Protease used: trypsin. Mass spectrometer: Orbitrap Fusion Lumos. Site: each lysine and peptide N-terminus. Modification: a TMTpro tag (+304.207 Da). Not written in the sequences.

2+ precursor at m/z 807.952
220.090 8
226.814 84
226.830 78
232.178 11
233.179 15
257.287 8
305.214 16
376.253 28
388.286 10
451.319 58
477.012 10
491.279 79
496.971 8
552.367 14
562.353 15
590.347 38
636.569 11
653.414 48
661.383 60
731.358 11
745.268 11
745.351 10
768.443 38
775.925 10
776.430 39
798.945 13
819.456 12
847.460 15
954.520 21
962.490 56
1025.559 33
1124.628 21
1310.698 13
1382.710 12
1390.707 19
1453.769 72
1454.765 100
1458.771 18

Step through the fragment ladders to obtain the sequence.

Precursor m/z 807.952, charge 2+, neutral mass 1613.889 Da.

y-ion ladder, read starting at the C-terminus, from H2O plus a proton (19.018):
y1 451.319: +432.301 = K(+304.21)
y2 552.367: +101.048 = T
y3 653.414: +101.047 = T
y4 768.443: +115.029 = D
y5 954.520: +186.077 = W
y6 1025.559: +71.039 = A
y7 1124.628: +99.069 = V
From the last y ion to the whole peptide (MH+): 490.27 = maybe W, or A + D, or E + G, after taking off the terminal +304.21; order not shown

Series: b; read from: N-terminus; start: a proton (1.007):
b1 376.253: +375.246 = A with the terminal +304.21
b2 491.279: +115.026 = D
b3 590.347: +99.068 = V
b4 661.383: +71.036 = A
b5 847.460: +186.077 = W
b6 962.490: +115.030 = D
MH+ less water exceeds the last b ion by 634.40, corresponding to a stretch that the mass alone does not identify

This spectrum was matched to ADVAWDTTK, which has a computed mass of 1613.891 Da.

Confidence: confident
Assignments: 491.28 -> b2; 661.38 -> b4; 451.32 -> y1; 962.49 -> b6; 653.41 -> y3; 590.35 -> b3; 768.44 -> y4; 1025.56 -> y6; 376.25 -> b1; 954.52 -> y5; 1124.63 -> y7; 305.21 -> cleaved tag; 847.46 -> b5; 562.35 -> a3; 552.37 -> y2; 798.95 -> prec-H2O^2